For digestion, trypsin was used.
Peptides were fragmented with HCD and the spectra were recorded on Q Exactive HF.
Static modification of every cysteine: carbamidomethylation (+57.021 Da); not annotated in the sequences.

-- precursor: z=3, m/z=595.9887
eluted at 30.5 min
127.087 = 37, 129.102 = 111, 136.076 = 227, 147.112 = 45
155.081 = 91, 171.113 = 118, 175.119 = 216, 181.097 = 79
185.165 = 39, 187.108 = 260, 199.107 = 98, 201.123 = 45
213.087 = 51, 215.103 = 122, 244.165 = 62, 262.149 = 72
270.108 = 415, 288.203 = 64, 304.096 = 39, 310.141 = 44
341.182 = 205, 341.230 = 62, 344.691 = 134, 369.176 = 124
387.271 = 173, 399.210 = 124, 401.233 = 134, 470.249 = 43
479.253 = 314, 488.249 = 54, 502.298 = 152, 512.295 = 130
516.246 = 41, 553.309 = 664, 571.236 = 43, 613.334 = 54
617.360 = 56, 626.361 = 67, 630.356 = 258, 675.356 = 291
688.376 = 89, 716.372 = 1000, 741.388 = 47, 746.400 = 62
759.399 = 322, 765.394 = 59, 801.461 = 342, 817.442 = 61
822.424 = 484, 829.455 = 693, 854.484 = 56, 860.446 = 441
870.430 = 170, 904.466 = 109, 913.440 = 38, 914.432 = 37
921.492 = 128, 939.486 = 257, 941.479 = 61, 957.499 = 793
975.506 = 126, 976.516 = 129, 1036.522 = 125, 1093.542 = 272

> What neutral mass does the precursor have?
1784.944 Da, from (m/z − 1.00728) × 3.

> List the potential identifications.
LARPDYLPTEQDVLR (near certain, 99%)

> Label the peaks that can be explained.
* 175.119 = y1
* 288.203 = y2
* 387.271 = y3
* 502.298 = y4
* 630.356 = y5
* 759.399 = y6
* 860.446 = y7
* 957.499 = y8
* 479.253 = y8^2
* 341.230 = b3
* 553.309 = b5
* 716.372 = b6
* 829.455 = b7
* 613.334 = y5-17
* 741.388 = y6-18
* 939.486 = y8-18
* 470.249 = y8-18^2
* 688.376 = a6
* 801.461 = a7
* 171.113 = int(PT-28)
* 181.097 = int(PT-18)
* 187.108 = int(DV-28)
* 199.107 = int(PT)
* 213.087 = int(PD)
* 215.103 = int(DV)
* 571.236 = int(PTEQD)
* 136.076 = imm. Y

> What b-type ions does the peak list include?
b3, b5, b6 and b7.